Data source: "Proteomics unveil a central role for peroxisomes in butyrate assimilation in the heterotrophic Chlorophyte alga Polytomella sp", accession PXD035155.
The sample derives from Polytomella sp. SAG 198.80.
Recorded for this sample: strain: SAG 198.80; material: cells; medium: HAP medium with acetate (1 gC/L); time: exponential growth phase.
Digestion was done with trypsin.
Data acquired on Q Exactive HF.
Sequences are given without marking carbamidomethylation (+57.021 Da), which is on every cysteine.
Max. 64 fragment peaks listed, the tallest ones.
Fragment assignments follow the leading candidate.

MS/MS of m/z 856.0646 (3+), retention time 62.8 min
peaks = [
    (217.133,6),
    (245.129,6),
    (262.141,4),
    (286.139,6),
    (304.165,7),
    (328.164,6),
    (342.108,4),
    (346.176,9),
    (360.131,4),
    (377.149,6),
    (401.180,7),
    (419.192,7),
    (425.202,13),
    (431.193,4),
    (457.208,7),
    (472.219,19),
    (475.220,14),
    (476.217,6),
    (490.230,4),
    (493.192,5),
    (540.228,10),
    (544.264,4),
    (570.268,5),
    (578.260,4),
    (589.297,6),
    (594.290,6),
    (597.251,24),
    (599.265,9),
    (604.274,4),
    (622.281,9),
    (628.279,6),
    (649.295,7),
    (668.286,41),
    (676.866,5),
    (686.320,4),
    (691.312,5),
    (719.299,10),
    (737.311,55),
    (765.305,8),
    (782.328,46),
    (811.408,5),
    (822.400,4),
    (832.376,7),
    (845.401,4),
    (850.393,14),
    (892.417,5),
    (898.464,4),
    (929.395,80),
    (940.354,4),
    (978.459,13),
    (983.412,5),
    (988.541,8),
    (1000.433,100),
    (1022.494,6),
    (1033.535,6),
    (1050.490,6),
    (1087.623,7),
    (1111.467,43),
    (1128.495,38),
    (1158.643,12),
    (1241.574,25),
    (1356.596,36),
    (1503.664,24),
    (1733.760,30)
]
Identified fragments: 262.141 = y2, 425.202 = y3, 540.228 = y4, 597.251 = y5, 668.286 = y6, 782.328 = y7, 929.395 = y8, 1000.433 = y9, 1128.495 = y10, 1241.574 = y11, 1356.596 = y12, 1503.664 = y13, 1733.760 = y15, 304.165 = b2, 419.192 = b3, 490.230 = b4, 589.297 = b5, 765.305 = y7-NH3, 983.412 = y9-NH3, 1111.467 = y10-NH3, 401.180 = b3-H2O, 472.219 = b4-H2O, 850.393 = parent-NH3+++, 217.133 = internal-PF-CO, 245.129 = internal-PF, 286.139 = internal-DAV, 328.164 = internal-PFT-H2O, 346.176 = internal-PFT, 475.220 = internal-PFTE, 493.192 = internal-TEFD, 622.281 = internal-PFTEF, 737.311 = internal-PFTEFD
Proposed sequence: LW[Trp->Kynurenin]DAVPFTEFDLQAFNAGDYDK, probability 90%
Precursor error: +0.8 ppm
Bond coverage: 17 of 21
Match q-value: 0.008
From protein: Alpha-1,4 glucan phosphorylase (PPAR00522_LOCUS10682, A0A7S0V133)
Stretches of unproven order: L1-W2, P6-F7, T8-E9, D21-K22